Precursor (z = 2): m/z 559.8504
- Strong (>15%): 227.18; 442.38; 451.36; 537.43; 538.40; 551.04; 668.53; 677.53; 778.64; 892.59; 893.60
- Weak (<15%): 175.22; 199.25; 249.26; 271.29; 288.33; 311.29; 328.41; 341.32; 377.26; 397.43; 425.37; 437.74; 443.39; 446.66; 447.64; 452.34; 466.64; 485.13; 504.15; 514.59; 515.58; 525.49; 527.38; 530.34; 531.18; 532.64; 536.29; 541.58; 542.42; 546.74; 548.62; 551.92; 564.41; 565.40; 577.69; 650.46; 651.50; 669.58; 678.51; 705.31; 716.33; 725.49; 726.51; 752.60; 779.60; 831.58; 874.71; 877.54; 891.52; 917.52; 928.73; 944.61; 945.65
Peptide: LLNTLIYLR [very high]
PTMs: none | Monoisotopic mass: 1117.6859 Da | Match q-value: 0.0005 | Measured neutral mass: 1117.686 Da
Identified fragments:
- 175.22: y1
- 288.33: y2
- 451.36: y3
- 564.41: y4
- 677.53: y5
- 778.64: y6
- 892.59: y7
- 227.18: b2
- 341.32: b3
- 442.38: b4
- 668.53: b6
- 831.58: b7
- 944.61: b8
- 271.29: y2-NH3
- 425.37: b4-NH3
- 537.43: b5-H2O
- 650.46: b6-H2O
- 199.25: a2
- 551.04: p-H2O^2+
- 443.39: b4 M+1
- 452.34: y3 M+1
- 565.40: y4 M+1
- 669.58: b6 M+1
- 678.51: y5 M+1
- 779.60: y6 M+1
- 893.60: y7 M+1

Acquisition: Organisms in this study: Bathymodiolus thermophilus and Bathymodiolus azoricus. Recorded for this sample: material: gill tissue. The protease here was trypsin. MS2 resolution: low (0.5 m/z tolerance).